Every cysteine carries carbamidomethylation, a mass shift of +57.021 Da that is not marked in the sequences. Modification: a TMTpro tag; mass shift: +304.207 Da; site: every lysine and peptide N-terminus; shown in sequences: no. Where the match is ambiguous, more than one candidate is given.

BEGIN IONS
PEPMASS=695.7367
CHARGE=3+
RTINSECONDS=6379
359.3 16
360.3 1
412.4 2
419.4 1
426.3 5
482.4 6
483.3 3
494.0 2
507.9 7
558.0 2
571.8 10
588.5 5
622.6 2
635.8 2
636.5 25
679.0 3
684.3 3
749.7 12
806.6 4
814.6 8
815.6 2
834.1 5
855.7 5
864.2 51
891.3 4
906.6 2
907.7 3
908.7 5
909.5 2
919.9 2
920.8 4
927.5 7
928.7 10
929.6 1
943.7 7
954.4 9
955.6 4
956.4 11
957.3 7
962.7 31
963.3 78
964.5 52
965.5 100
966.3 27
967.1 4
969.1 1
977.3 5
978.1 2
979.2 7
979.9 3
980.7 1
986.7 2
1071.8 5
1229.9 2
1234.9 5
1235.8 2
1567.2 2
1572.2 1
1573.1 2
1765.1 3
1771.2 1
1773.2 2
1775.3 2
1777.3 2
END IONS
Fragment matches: 359.3 y3, 588.5 y5, 814.6 y7, 943.7 y8, 1071.8 y9, 1234.9 y10, 834.1 y11^2, 426.3 b2^2, 507.9 b3^2, 571.8 b4^2, 636.5 b5^2, 749.7 b7^2, 806.6 b8^2, 864.2 b9^2, 920.8 b10^2, 956.4 b11^2, 360.3 y3+i, 815.6 y7+i, 1235.8 y10+i
Best match: NKYQELINDIAR
Confidence in the match: 0.99
Alternative assignments: none found
Precursor mass error: +0.4 ppm; Bonds covered: 10 of 11; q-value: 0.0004; Organism: Homo sapiens; Residues whose order the peaks leave open: none

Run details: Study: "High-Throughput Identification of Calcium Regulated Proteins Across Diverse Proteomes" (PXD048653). The sample was obtained from Homo sapiens. Experimental condition: strain: HEK293T; material: cell lysate, soluble fraction after heating; treatment: thermal gradient 42-62 °C (PISA). Proteolytic enzyme: trypsin. MS/MS on Orbitrap Eclipse, fragmentation by CID. Expect fragment mass errors of up to 0.5 m/z.